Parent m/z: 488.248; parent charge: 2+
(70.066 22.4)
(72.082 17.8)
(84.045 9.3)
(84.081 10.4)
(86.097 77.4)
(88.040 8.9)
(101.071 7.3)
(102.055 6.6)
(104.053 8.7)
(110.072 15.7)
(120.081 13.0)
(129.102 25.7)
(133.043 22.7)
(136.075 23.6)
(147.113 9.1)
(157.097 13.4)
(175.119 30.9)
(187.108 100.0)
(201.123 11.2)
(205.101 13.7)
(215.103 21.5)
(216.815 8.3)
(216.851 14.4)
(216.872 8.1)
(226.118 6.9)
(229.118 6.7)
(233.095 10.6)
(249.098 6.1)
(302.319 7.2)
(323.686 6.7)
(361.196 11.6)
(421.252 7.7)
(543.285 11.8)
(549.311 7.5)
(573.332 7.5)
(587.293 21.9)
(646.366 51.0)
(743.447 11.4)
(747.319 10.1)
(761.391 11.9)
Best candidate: DVDPQFVR (99%)
Chemical formula: C43H66N12O14
Calculated mass: 974.4821 Da
Intensity explained: 46%
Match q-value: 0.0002
Protein: Beta adaptin (QR46_1580, A0A132NWF1)
Species: Giardia duodenalis
Observed mass: 974.481 Da
Stretches of unproven order: D1-V2, F6-V7
Marked peaks:
a2 187.11
y5 646.37
y1 175.12
P immonium 70.07
b2 215.10
V immonium 72.08
F immonium 120.08
y6 761.39
Q-17 immonium 84.05
a1 88.04
y3 421.25
y4 549.31
Q immonium 101.07
PQ internal 226.12
y5^2 323.69

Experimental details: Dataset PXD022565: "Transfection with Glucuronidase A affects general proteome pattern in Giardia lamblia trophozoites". The analysed material came from Giardia duodenalis assemblage B. The sample: strain: WBC6; material: trophozoites; genotype: wild type (untransfected); medium: modified TYI-S-33. Digested with trypsin. Measured on Q Exactive HF (HCD).